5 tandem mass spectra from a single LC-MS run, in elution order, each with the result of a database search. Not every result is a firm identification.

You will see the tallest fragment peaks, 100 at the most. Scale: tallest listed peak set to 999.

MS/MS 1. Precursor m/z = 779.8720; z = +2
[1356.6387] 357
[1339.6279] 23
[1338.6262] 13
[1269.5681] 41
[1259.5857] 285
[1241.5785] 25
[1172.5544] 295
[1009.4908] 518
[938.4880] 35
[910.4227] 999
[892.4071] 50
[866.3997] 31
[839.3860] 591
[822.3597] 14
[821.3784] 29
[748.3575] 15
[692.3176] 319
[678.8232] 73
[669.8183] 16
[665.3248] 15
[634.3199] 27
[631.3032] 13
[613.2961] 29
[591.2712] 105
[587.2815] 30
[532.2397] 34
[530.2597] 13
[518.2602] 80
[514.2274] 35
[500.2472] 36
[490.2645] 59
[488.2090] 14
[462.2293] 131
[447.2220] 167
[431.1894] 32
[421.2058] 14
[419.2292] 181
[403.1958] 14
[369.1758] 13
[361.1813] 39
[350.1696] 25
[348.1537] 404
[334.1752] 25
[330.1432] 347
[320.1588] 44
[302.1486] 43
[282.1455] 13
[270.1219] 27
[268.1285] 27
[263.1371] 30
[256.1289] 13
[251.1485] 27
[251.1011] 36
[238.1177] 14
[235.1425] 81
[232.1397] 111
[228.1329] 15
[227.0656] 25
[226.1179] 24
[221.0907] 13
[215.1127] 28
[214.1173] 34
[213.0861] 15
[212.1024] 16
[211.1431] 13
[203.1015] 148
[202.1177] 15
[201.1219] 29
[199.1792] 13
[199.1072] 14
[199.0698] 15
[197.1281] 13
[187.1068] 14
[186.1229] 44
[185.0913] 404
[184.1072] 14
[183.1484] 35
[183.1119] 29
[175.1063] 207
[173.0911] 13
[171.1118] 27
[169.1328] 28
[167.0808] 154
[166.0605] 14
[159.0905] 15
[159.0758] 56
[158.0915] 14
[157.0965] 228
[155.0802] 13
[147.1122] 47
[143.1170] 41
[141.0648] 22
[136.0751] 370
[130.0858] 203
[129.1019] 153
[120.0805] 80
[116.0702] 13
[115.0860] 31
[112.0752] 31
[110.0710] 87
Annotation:
361.18  y2 +E[+57.0215]R
462.23  y3 +T
591.27  y4 +E
692.32  y5 +T
839.39  y6 +F
910.42  y7 +A
1009.49  y8 +V
1172.55  y9 +Y
1259.59  y10 +S
1356.64  y11 +P
678.82  y11^2+
203.10  b2 +TT
158.09  y1-NH3
821.38  y6-H2O
822.36  y6-NH3
892.41  y7-H2O
1241.58  y10-H2O
1338.63  y11-H2O
669.82  y11-H2O^2+
185.09  b2-H2O
282.15  b3-H2O
369.18  b4-H2O
532.24  b5-H2O
631.30  b6-H2O
175.11  a2
143.12  int(VA-CO)
171.11  int(VA)
199.11  int(TP)
235.14  int(YV-CO)
251.10  int(SY)
263.14  int(YV)
302.15  int(AFT-H2O)
320.16  int(AFT)
330.14  int(PSY-H2O)
334.18  int(YVA)
348.15  int(PSY)
350.17  int(SYV)
419.23  int(VAFT)
421.21  int(SYVA)
447.22  int(PSYV)
518.26  int(PSYVA)
665.32  int(PSYVAF)
120.08  immonium F
136.08  immonium Y
Putative peptide: TTPSYVAFTETE[+57.0215]R
Confidence in the match: very weak, 25%

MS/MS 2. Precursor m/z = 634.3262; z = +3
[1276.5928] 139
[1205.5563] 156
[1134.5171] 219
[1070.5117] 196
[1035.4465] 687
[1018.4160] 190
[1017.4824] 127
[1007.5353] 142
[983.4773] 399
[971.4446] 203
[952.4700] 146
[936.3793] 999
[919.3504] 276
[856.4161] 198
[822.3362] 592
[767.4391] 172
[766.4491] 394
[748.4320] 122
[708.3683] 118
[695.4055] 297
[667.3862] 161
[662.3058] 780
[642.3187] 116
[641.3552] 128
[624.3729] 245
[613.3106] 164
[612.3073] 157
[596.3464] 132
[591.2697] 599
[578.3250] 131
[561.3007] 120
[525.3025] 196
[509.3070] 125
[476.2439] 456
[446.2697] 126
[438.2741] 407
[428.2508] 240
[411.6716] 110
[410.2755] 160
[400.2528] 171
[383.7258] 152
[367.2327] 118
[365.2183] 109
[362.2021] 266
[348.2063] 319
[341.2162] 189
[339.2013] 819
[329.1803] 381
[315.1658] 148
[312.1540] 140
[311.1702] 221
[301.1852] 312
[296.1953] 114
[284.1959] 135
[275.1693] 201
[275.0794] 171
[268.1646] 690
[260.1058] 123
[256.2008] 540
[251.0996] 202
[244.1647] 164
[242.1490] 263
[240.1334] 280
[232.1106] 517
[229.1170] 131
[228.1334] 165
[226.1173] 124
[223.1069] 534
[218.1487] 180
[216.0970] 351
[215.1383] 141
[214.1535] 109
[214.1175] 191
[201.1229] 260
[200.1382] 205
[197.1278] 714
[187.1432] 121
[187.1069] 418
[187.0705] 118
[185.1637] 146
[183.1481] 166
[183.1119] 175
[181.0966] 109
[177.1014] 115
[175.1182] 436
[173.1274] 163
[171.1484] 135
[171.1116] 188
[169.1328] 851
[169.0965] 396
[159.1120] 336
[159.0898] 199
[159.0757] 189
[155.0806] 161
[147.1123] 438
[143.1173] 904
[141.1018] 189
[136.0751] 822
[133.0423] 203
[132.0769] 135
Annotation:
147.11  y1 +K
218.15  y2 +A
275.17  y3 +G
362.20  y4 +S
476.24  y5 +N
591.27  y6 +D
662.31  y7 +A
822.34  y8 +C[+57.0215]
411.67  y8^2+
936.38  y9 +N
1035.45  y10 +V
1134.52  y11 +V
1205.56  y12 +A
1276.59  y13 +A
187.11  b2 +VS
315.17  b4 +AG
428.25  b5 +L
525.30  b6 +P
624.37  b7 +V
695.41  b8 +A
766.45  b9 +A
200.14  y2-H2O
201.12  y2-NH3
919.35  y9-NH3
1018.42  y10-NH3
169.10  b2-H2O
240.13  b3-H2O
748.43  b9-H2O
159.11  a2
400.25  a5
216.10  int(SAG)
242.15  int(AGL)
268.16  int(GLP)
329.18  int(SAGL)
339.20  int(AGLP)
341.22  int(VAAV)
367.23  int(GLPV)
133.04  immonium C(cam)
Putative peptide: VSAGLPVAAVVNC[+57.0215]ADNSGAK via the M+1 peak
Confidence in the match: very strong, 99%
Source protein: 60S ribosomal protein L23 (rpl14, B7GDH3) | Protein positions: 19-38

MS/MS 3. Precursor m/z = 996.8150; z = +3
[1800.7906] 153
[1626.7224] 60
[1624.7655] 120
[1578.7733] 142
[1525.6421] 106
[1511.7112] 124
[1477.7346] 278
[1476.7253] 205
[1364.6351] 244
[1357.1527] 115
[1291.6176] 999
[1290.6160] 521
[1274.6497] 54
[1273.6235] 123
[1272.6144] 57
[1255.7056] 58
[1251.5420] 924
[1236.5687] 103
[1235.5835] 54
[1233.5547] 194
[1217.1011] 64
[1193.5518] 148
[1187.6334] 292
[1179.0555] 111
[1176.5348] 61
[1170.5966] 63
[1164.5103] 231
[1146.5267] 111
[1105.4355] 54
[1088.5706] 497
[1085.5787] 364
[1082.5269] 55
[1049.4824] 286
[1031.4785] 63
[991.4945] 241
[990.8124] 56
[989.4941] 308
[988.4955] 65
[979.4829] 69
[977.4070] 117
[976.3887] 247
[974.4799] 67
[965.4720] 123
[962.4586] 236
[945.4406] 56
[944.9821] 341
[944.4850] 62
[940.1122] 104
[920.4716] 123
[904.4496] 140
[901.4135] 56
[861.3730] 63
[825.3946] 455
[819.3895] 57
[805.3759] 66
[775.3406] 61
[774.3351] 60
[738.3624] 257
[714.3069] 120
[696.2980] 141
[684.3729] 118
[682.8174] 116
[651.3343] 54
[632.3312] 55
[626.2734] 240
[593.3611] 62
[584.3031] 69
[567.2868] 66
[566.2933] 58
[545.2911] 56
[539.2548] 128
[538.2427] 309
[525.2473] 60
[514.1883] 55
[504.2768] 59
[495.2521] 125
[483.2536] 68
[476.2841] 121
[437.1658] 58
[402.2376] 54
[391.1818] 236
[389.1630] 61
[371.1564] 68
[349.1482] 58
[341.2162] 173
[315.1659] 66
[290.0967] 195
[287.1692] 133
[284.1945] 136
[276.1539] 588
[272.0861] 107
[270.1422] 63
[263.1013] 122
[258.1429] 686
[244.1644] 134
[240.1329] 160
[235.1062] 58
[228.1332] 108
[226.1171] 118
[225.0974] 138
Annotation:
276.15  y2 +EK
391.18  y3 +D
538.24  y4 +F
651.33  y5 +I
738.36  y6 +S
825.39  y7 +S
962.46  y8 +H
1049.48  y9 +S
525.25  y9^2+
1164.51  y10 +D
1251.54  y11 +S
626.27  y11^2+
1364.64  y12 +I
682.82  y12^2+
1511.71  y13 +F
1626.72  y14 +D
1800.79  y16 +SS
284.19  b3 +GIL
341.22  b4 +G
504.28  b5 +Y
632.33  b6 +Q
989.49  b9 +NKD
495.25  b9^2+
1088.57  b10 +V
1187.63  b11 +V
1274.65  b12 +S
1476.73  b14 +SD
258.14  y2-H2O
945.44  y8-NH3
1031.48  y9-H2O
1170.60  b11-NH3
1290.62  b24-NH3^2+
476.28  a5
990.81  precursor-NH3^3+
225.10  int(SH)
235.11  int(DF-CO)
263.10  int(DF)
272.09  int(SSD-H2O)
290.10  int(SSD)
349.15  int(GYQ)
389.16  int(VSSD)
437.17  int(SSDF)
1477.73  b14 isotope
Putative peptide: GILGYQNKDVVSSDFISDSHSSIFDEK via the M+1 peak
Confidence in the match: very strong, 99%
Source protein: Triosephosphate isomerase/glyceraldehyde-3-phosphate dehydrogenase (TPI-GapC3, Q9LE93) | Protein positions: 551-577

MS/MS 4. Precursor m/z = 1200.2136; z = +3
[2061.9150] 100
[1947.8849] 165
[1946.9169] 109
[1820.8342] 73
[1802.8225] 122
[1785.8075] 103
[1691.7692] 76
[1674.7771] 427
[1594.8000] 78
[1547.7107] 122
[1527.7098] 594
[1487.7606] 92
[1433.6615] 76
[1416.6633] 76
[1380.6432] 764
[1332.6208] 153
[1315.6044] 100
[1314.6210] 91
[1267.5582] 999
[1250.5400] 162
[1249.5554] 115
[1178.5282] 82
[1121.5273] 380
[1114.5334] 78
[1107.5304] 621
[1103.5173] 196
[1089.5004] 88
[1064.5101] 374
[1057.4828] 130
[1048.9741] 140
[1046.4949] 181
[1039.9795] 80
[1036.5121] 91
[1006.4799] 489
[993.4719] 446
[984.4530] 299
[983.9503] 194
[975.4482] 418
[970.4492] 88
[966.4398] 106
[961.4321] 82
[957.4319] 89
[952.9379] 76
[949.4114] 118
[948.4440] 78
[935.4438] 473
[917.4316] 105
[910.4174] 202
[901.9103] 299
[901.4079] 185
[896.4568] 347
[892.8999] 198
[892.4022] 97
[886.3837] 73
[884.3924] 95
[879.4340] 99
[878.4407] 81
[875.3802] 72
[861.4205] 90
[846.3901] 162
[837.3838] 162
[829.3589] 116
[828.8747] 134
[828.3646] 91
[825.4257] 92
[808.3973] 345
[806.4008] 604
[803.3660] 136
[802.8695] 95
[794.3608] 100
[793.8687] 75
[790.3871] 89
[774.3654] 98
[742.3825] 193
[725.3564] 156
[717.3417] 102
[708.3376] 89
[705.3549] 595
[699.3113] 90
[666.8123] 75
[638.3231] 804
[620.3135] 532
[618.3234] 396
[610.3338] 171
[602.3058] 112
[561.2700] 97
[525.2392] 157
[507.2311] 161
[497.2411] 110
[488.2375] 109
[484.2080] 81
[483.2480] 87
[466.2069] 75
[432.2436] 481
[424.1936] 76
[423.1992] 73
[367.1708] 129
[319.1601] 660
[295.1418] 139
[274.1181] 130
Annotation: no assignments
Putative peptide: unassigned

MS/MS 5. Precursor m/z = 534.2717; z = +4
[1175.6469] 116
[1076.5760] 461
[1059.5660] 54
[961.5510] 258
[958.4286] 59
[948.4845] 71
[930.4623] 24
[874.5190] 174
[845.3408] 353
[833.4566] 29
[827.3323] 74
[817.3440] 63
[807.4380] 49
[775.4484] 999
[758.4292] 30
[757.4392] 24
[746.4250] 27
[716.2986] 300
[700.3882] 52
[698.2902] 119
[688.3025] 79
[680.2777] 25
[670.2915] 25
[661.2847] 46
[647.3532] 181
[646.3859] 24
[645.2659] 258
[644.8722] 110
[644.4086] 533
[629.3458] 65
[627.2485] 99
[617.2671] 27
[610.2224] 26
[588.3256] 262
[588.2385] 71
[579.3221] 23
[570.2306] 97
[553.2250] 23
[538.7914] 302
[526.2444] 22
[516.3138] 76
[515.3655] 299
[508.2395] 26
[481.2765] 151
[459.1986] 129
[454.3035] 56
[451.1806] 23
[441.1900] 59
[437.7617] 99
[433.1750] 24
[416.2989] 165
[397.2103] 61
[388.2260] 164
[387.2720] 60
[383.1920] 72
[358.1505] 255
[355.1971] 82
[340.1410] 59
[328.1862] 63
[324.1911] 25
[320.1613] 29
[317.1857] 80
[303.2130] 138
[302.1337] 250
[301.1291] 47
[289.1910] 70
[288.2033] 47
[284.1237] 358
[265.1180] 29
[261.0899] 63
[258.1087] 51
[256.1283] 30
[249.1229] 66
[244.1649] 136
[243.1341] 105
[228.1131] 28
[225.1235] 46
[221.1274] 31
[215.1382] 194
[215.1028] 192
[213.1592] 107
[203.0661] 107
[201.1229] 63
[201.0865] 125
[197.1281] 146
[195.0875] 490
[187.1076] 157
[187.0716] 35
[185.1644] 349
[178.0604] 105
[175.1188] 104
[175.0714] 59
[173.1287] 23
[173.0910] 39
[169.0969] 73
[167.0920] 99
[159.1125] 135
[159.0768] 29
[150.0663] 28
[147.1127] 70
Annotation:
147.11  y1 +K
303.21  y2 +R
416.30  y3 +I
515.37  y4 +V
644.41  y5 +E
775.45  y6 +M
388.23  y6^2+
874.52  y7 +V
437.76  y7^2+
961.55  y8 +S
481.28  y8^2+
1076.58  y9 +D
538.79  y9^2+
1175.65  y10 +V
588.33  y10^2+
644.87  y11^2+ +L
195.09  b2 +GH
358.15  b3 +Y
459.20  b4 +T
588.24  b5 +E
645.27  b6 +G
716.30  b7 +A
845.34  b8 +E
958.43  b9 +L
757.44  y6-H2O
758.43  y6-NH3
579.32  y10-H2O^2+
700.39  y12-H2O^2+
340.14  b3-H2O
441.19  b4-H2O
570.23  b5-H2O
627.25  b6-H2O
698.29  b7-H2O
827.33  b8-H2O
167.09  a2
617.27  a6
688.30  a7
817.34  a8
159.08  int(EG-CO)
159.11  int(SV-CO)
169.10  int(SV-H2O)
173.09  int(AE-CO)
175.07  int(DS-CO)
185.16  int(LV-CO)
187.07  int(EG)
187.11  int(SV)
201.09  int(AE)
203.07  int(DS)
213.16  int(LV)
215.10  int(VD)
215.14  int(EL-CO)
225.12  int(EL-H2O)
243.13  int(EL)
258.11  int(EGA)
261.09  int(ME)
265.12  int(YT)
284.12  int(VDS-H2O)
301.13  int(HY)
302.13  int(VDS)
328.19  int(LVD)
433.18  int(DSVM)
451.18  int(YTEG)
Putative peptide: GHYTEGAELVDSVMEVIRK via the M+1 peak
Confidence in the match: very strong, 99%

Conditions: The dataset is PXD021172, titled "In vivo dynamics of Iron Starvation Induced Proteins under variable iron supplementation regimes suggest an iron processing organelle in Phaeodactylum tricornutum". organism=Phaeodactylum tricornutum. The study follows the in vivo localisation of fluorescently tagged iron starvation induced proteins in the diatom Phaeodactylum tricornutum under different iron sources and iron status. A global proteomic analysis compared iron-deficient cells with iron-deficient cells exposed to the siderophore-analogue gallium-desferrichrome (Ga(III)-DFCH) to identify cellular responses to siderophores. The sample: material: cells. Proteolysis was carried out with trypsin. Instrument used: Q Exactive Plus.